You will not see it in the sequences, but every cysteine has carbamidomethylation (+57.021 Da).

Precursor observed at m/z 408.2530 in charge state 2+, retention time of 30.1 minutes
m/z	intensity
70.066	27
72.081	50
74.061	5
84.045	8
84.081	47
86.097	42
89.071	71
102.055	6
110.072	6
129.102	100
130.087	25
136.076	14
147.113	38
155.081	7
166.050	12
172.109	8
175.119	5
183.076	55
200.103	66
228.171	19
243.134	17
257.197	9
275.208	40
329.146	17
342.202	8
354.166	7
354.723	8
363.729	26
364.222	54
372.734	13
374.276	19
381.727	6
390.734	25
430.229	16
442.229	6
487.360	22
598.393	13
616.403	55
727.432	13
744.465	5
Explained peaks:
| m/z | ion |
|---|---|
| 147.113 | y1 +K |
| 275.208 | y2 +K |
| 374.276 | y3 +V |
| 487.360 | y4 +L |
| 616.403 | y5 +E |
| 744.465 | y6 +Q |
| 372.734 | y6^2 |
| 200.103 | b2 +AQ |
| 329.146 | b3 +E |
| 442.229 | b4 +L |
| 129.102 | y1-H2O |
| 130.087 | y1-NH3 |
| 257.197 | y2-H2O |
| 598.393 | y5-H2O |
| 727.432 | y6-NH3 |
| 363.729 | y6-H2O^2 |
| 364.222 | y6-NH3^2 |
| 183.076 | b2-NH3 |
| 172.109 | a2 |
| 228.171 | VK internal |
| 243.134 | EL internal |
| 342.202 | ELV internal |
| 72.081 | Imm-V |
| 84.045 | Imm-E-H2O |
| 84.081 | Imm-K-NH3 |
| 86.097 | Imm-L/I |
| 102.055 | Imm-E |
Leading candidate: AQELVKK
Confidence in the match: 0.99
Next best: none in contention
Modifications: none; Molecular formula: C36H66N10O11; Monoisotopic mass: 814.4913 Da; Intensity explained: 79%; Cleavages seen: 6 of 6; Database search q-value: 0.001; From protein: Phosphoenolpyruvate carboxykinase (ATP) (pckA, D8DZS4); Residues: 418-424; Organism: Segatella baroniae; Measured neutral mass: 814.491 Da; Residues whose order the peaks leave open: none

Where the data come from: The analysed material came from Segatella baroniae B14. Experimental condition: strain: B14; material: cells; medium: M2-B. Protease for the digest: trypsin. Measured on Q Exactive HF (HCD).